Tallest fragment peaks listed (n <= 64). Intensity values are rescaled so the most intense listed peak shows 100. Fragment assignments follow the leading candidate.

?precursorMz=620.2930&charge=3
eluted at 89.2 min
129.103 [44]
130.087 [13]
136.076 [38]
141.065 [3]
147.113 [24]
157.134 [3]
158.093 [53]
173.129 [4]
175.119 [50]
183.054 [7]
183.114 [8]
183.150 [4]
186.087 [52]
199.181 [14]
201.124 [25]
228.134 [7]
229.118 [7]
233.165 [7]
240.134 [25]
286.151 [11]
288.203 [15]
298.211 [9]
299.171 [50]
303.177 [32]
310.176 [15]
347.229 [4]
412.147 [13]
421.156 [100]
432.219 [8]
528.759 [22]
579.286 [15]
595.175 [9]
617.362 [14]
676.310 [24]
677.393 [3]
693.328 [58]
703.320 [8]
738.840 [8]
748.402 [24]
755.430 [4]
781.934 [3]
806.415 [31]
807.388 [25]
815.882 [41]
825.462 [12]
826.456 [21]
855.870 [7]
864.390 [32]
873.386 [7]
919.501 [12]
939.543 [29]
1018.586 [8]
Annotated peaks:
imm(Y) 136.076
y1-NH3 158.093
y1 175.119
a2 201.124
int(IN) 228.134
b2 229.118
int(PAA) 240.134
y2-NH3 286.151
y2 303.177
y3 432.219
y4 579.286
y5-NH3 676.310
y5 693.328
y11²⁺ 703.320
y12²⁺ 738.840
y6 806.415
y14²⁺ 815.882
y15-H2O²⁺ 864.390
y15²⁺ 873.386
y7 919.501
Candidates, best first: {"IDGPAAYDVLINFEQR + a calcium ion in place of two protons (+37.947 Da) (site open)": "90%"}
Neutral mass: 1857.857 Da

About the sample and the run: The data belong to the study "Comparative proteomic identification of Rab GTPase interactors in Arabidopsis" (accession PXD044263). Derived from Arabidopsis thaliana. Conditions of this sample: strain: Col-0; material: roots; treatment: naphthyl acetic acid; dose: 5 µM; time: 3 days after treatment (17 days growth); medium: 0.3x Murashige and Skoog, 1% sucrose, liquid; extract: anti-GFP co-immunoprecipitation of crosslinked microsomes. Proteolysis was carried out with trypsin. Tandem mass spectra were obtained on Q Exactive.